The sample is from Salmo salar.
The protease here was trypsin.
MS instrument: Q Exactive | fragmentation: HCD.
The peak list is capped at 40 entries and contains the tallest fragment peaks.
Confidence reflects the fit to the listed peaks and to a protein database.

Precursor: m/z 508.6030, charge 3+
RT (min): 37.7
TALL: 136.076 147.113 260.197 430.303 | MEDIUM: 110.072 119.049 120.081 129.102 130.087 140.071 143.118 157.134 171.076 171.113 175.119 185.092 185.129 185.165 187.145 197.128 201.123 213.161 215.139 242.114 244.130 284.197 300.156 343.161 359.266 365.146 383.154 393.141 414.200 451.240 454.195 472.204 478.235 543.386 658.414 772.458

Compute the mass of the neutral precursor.
M = (m/z − 1.00728) × 3 = 1522.787 Da.

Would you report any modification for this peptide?
The answer is no.

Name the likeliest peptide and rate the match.
1. ETSTAVYNDIAVLK, 99%

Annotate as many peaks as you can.
y1	147.113
y2	260.197
y3	359.266
y4	430.303
y5	543.386
y6	658.414
y7	772.458
y1-H2O	129.102
y1-NH3	130.087
b5-H2O	472.204
internal AV-CO	143.118
internal IA-CO	157.134
internal AV	171.113
internal IA	185.129
internal VL-CO	185.165
internal VL	213.161
internal IAV	284.197
internal DIA	300.156
internal NDI	343.161
internal YND	393.141
internal NDIA	414.200
Y immonium	136.076

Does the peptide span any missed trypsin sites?
Zero missed sites.

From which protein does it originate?
trypsin (habp2, A0A1S3N3C0), residues 467 to 480.

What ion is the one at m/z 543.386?
At m/z 543.386: y5, corresponding to the last 5 residues (IAVLK), charge 1+.

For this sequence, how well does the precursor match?
A theoretical m/z of 508.6032 puts the error at -0.5 ppm.